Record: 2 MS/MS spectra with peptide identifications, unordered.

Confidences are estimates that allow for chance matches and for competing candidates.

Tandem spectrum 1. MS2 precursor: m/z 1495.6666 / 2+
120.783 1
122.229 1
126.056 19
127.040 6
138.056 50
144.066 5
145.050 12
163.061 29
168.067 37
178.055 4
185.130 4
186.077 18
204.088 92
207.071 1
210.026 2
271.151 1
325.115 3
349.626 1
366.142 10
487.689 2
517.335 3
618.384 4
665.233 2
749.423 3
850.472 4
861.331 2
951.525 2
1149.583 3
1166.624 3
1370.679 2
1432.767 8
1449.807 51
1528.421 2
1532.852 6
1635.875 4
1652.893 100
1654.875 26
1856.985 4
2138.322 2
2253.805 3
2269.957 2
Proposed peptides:
- LAVTN(HexNAc2Hex7)TTMTGTVLK (90%)
Formula: C120H208N18O66S | Monoisotopic mass: 2989.3194 Da
Fragment ions: [(138.056, "oxonium HexNAc fragment"), (144.066, "oxonium HexNAc fragment"), (168.067, "oxonium HexNAc-2H2O"), (185.130, "b2"), (186.077, "oxonium HexNAc-H2O"), (204.088, "oxonium HexNAc"), (366.142, "oxonium HexHexNAc"), (517.335, "y5"), (618.384, "y6"), (749.423, "y7"), (850.472, "y8"), (951.525, "y9"), (1149.583, "y11-NH3"), (1166.624, "y11"), (1449.807, "Y0"), (1652.893, "Y1")]

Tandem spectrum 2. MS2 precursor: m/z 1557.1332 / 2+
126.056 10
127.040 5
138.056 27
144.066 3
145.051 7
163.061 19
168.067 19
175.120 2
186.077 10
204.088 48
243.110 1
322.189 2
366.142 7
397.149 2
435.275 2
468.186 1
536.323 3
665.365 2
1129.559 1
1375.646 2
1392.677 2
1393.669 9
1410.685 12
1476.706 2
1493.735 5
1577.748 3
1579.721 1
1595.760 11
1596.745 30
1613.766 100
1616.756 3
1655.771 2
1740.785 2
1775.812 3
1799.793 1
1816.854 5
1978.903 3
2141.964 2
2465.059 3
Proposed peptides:
- QNNGAFN(HexNAc2Hex8)ETLFR (90%)
Formula: C125H197N21O70 | Monoisotopic mass: 3112.2501 Da
Fragment ions: [(138.056, "oxonium HexNAc fragment"), (144.066, "oxonium HexNAc fragment"), (168.067, "oxonium HexNAc-2H2O"), (175.120, "y1"), (186.077, "oxonium HexNAc-H2O"), (204.088, "oxonium HexNAc"), (243.110, "b2"), (322.189, "y2"), (366.142, "oxonium HexHexNAc"), (397.149, "b4-NH3"), (435.275, "y3"), (468.186, "b5-NH3"), (536.323, "y4"), (665.365, "y5"), (1410.685, "Y0"), (1613.766, "Y1"), (1816.854, "Y2"), (1978.903, "Y3")]

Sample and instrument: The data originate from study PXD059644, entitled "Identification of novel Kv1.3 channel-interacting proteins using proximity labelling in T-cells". Source organism: Homo sapiens. Peptides were produced with trypsin as the protease. The instrument in this experiment was Q Exactive. Processing: isotope clusters collapsed and converted to charge 1; other peaks left as measured.